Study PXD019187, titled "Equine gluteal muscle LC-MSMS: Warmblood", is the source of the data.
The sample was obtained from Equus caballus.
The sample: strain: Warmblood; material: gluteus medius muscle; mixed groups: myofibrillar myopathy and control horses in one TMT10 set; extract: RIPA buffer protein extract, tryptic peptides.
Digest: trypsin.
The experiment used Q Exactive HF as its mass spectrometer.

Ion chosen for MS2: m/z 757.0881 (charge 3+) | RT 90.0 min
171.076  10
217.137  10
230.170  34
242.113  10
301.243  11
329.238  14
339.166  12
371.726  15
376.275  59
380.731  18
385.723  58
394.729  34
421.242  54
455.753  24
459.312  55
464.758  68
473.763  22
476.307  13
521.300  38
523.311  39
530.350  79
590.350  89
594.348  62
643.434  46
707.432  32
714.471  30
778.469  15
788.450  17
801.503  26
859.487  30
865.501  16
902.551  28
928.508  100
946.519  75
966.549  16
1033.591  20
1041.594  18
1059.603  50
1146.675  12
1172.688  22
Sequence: [+229.1629]-VFNPTASIIMTSALAM[+15.9949]K[+229.1629]
Probability correct: 0.99
Other candidates: nothing close
Mass error: -8.9 ppm
Backbone bonds with an ion: 15 of 16
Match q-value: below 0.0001
Order not shown by the fragments: P4-T5
Peak assignments:
928.508 b7-H2O
590.350 b3
530.350 y3-CH4SO
946.519 b7
594.348 y3
376.275 y1
459.312 y2-CH4SO
1059.603 b8
643.434 y4-CH4SO
523.311 y2
230.170 whole tag
707.432 y4
714.471 y5-CH4SO
859.487 b6
902.551 y7-CH4SO
801.503 y6-CH4SO
1172.688 b9
1033.591 y8-CH4SO
1041.594 b8-H2O
788.450 b5
966.549 y7
865.501 y6
778.469 y5
329.238 b1
476.307 b2
1146.675 y9-CH4SO
301.243 a1